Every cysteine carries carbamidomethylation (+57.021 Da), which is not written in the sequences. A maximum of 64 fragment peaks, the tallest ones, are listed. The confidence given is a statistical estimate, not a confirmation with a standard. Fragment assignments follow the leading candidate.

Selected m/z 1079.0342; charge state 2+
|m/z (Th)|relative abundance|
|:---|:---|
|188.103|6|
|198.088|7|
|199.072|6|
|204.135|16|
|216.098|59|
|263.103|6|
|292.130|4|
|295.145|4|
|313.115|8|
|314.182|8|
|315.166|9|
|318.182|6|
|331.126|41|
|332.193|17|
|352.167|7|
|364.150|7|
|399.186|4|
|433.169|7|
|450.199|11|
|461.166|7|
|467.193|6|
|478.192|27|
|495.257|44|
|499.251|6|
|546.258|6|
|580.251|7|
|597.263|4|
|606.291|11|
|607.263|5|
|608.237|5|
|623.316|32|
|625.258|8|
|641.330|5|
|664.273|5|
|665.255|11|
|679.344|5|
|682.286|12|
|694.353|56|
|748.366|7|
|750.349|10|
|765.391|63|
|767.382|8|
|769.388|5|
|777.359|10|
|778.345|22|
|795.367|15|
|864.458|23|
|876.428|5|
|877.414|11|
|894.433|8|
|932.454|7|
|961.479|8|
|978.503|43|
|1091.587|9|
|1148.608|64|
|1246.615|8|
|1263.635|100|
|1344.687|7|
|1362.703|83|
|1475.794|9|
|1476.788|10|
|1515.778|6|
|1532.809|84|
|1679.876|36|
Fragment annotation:
a2+ 188.103
b2-H2O+ 198.088
b2-NH3+ 199.072
y2+ 204.135
b2+ 216.098
int(DF) 263.103
int(QY) 292.130
int(FF) 295.145
b3-H2O+ 313.115
y3-H2O+ 314.182
y3-NH3+ 315.166
int(FGL) 318.182
b3+ 331.126
y3+ 332.193
int(FFG) 352.167
int(TDF) 364.150
a4+ 450.199
b4-NH3+ 461.166
int(DFFG) 467.193
b4+ 478.192
y4+ 495.257
y5-NH3+ 606.291
b5-NH3+ 608.237
y5+ 623.316
b5+ 625.258
b6-H2O+ 664.273
b6-NH3+ 665.255
b6+ 682.286
y6+ 694.353
y7-NH3+ 748.366
y7+ 765.391
b7-H2O+ 777.359
b7-NH3+ 778.345
b7+ 795.367
y8+ 864.458
b8-H2O+ 876.428
b8-NH3+ 877.414
b8+ 894.433
y9-NH3+ 961.479
y9+ 978.503
y10+ 1091.587
y11+ 1148.608
y12-NH3+ 1246.615
y12+ 1263.635
y13-H2O+ 1344.687
y13+ 1362.703
y14+ 1475.794
y14+ isotope 1476.788
y15-NH3+ 1515.778
y15+ 1532.809
y16+ 1679.876
Sequences that fit:
- NTDFFGLVDGLNVAAQYQGK	99%
Calculated monoisotopic mass: 2156.0538 Da; Intensity explained: 93%; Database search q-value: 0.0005; Residues whose order the peaks leave open: N1-T2, G19-K20

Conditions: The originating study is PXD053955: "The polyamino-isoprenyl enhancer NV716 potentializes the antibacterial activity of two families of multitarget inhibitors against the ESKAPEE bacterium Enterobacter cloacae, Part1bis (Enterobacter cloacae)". The analysed material came from Enterobacter cloacae. Experimental condition: strain: ATCC 23355; material: cell lysate; extract: streptavidin enrichment of click-labelled proteins. Protease for the digest: trypsin. The peptides were measured on Q Exactive Plus. Where isotope peaks gave a fragment's charge, it was converted to its singly charged m/z.